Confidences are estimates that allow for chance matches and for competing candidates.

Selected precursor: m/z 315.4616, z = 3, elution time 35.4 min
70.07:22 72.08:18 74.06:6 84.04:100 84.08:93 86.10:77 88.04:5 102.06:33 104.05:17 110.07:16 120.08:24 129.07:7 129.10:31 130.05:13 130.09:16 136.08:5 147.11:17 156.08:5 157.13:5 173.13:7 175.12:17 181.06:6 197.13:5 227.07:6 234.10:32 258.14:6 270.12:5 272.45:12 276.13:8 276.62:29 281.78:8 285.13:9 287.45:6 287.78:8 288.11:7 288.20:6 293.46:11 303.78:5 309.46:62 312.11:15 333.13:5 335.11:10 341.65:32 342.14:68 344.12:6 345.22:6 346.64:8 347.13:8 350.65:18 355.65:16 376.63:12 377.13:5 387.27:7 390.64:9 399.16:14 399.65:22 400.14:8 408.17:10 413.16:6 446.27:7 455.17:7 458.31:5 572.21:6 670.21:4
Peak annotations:
- y1^2, 74.06
- imm. E-18, 84.04
- imm. K-17, 84.08
- imm. D, 88.04
- a1, 102.06
- y1-18, 129.10
- y1-17, 130.09
- y1, 147.11
- b2, 258.14
- y8^3, 272.45
- precursor-18^3, 309.46
- y7-18^2, 335.11
- y7^2, 344.12
- y8-18^2, 399.16
- y8^2, 408.17
- y6, 572.21
- b6, 670.21
Proposed peptide: EKDSDGAGK plus a potassium ion in place of a proton (+37.956 Da), site not determined
Assignment confidence: possible, 50%
Other possibilities: none

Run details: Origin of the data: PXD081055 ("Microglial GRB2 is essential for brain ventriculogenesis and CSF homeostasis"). The sample is from Mus musculus. Experimental condition: material: whole brain; genotype: microglia-specific Grb2 knockout (Cx3cr1-Cre Grb2 fl/fl); health: hydrocephalus. Proteolytic enzyme: trypsin. Acquisition details: instrument Q Exactive Plus, fragmentation HCD.